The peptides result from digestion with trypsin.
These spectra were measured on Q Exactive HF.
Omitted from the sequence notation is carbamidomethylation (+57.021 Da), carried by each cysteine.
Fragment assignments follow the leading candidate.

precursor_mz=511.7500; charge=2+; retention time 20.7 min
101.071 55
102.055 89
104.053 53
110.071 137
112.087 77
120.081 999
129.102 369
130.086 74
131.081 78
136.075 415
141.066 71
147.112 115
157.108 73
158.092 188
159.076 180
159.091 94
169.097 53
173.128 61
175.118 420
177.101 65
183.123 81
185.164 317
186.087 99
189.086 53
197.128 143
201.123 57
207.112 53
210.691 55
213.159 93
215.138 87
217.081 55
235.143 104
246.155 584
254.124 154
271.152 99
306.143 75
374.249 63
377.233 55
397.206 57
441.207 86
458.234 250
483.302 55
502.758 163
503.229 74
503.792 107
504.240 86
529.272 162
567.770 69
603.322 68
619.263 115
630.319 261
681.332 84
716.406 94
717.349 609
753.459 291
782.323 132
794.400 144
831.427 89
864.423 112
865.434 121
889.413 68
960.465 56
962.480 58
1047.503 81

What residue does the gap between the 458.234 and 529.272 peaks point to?
Observed 71.038, residue mass 71.037, matched to alanine (A).

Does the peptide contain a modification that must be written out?
The answer is no.

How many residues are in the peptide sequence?
10 residues in total.

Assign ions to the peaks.
112.087 -> imm R-NH3; 120.081 -> imm F; 131.081 -> a2; 141.066 -> b2-H2O; 157.108 -> y1-H2O; 158.092 -> y1-NH3; 159.076 -> b2; 169.097 -> internal AP; 175.118 -> y1; 189.086 -> internal ST; 246.155 -> y2; 306.143 -> b3; 441.207 -> y4-NH3; 458.234 -> y4; 503.229 -> precursor-NH3(2+); 529.272 -> y5; 630.319 -> y6; 717.349 -> y7; 864.423 -> y8

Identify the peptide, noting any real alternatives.
  TGFSTAPDAR	near certain

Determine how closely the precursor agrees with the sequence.
Computed m/z 511.7487, giving +2.5 ppm error.

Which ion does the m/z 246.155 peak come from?
Identity of m/z 246.155: y2 - the last 2 residues (AR), charge 1+.